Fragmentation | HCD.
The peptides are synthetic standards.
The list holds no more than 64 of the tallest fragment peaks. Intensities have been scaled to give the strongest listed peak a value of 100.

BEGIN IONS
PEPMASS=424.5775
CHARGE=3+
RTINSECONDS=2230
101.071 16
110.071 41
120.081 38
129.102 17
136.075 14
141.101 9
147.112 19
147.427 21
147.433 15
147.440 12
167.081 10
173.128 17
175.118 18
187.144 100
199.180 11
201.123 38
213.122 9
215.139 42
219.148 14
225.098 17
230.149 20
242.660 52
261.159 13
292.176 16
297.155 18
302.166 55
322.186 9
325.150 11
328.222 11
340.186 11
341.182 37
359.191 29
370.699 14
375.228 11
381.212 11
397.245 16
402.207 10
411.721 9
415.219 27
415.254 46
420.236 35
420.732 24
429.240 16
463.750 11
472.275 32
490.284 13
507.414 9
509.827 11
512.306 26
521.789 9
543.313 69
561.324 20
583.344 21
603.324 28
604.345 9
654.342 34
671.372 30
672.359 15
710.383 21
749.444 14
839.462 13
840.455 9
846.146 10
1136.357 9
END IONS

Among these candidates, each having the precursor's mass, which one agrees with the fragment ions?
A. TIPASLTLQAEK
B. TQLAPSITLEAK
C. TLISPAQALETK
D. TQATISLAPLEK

C, sequence TLISPAQALETK.

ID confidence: very strong
Ion assignments: 101.071 Q immonium | 129.102 y1-H2O | 147.112 y1 | 173.128 IS-CO internal | 187.144 a2 | 201.123 IS internal | 215.139 b2 | 230.149 y2-H2O | 297.155 PAQ internal | 328.222 b3 | 359.191 y3-H2O | 397.245 b4-H2O | 415.219 ALET internal | 415.254 b4 | 420.236 y8-H2O++ | 429.240 y8++ | 463.750 y9-H2O++ | 472.275 y4-H2O | 490.284 y4 | 512.306 b5 | 543.313 y5-H2O | 561.324 y5 | 583.344 b6 | 671.372 y6-H2O | 672.359 y6-NH3 | 839.462 y8-H2O